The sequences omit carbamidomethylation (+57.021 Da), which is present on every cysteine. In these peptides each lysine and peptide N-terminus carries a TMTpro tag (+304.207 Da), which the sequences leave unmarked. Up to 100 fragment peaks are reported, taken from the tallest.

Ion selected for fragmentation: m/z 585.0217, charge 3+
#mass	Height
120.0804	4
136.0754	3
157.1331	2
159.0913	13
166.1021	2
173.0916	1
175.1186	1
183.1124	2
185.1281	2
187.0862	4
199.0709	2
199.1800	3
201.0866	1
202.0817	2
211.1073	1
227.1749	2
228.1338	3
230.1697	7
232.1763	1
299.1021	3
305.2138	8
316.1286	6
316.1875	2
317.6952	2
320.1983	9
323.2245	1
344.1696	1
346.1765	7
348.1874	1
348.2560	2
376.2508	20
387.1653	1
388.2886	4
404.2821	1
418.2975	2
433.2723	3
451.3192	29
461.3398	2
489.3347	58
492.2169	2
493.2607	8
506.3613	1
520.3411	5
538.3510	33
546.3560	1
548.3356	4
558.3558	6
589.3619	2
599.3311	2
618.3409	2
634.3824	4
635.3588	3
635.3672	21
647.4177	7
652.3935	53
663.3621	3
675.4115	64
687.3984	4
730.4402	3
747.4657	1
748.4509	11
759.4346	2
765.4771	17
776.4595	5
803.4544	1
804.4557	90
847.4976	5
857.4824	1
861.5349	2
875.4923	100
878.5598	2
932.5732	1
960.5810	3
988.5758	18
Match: ALWEALLNSK (99%)
Molecular formula: C69[13C]14H135N15[15N]4O21 | Calculated monoisotopic mass: 1752.0431 Da | Share of listed intensity explained: 85% | Bonds covered: 9 of 9 | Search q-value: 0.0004 | Source protein: Sec1 family domain-containing protein 2 (Scfd2, Q8BTY8) | Protein positions: 342-351 | Taxon: Mus musculus | Residues the ladder does not order: none
Fragment annotation: [(451.32, "y1"), (538.35, "y2"), (652.39, "y3"), (765.48, "y4"), (878.56, "y5"), (376.25, "b1"), (489.33, "b2"), (675.41, "b3"), (804.46, "b4"), (875.49, "b5"), (988.58, "b6"), (520.34, "y2-18"), (634.38, "y3-18"), (635.37, "y3-17"), (317.70, "y3-18^2+"), (747.47, "y4-18"), (748.45, "y4-17"), (861.53, "y5-17"), (932.57, "y6-17"), (857.48, "b5-18"), (348.26, "a1"), (461.34, "a2"), (647.42, "a3"), (776.46, "a4"), (847.50, "a5"), (960.58, "a6"), (157.13, "AL-28 internal"), (173.09, "EA-28 internal"), (185.13, "AL internal"), (199.18, "LL-28 internal"), (201.09, "EA internal"), (202.08, "NS internal"), (227.17, "LL internal"), (228.13, "LN internal"), (316.13, "WE internal"), (387.17, "WEA internal"), (159.09, "immonium W"), (305.21, "intact tag")]

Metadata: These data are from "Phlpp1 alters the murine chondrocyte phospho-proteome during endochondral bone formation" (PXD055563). The sample material stems from Mus musculus. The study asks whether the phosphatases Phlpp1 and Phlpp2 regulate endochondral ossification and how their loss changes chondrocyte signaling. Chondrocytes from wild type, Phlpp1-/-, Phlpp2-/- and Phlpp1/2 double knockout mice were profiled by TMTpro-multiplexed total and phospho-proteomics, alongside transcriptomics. The sample: material: chondrocytes; extract: total protein (unenriched); fraction: 01. The peptides result from digestion with trypsin. MS/MS acquired on Orbitrap Fusion Lumos.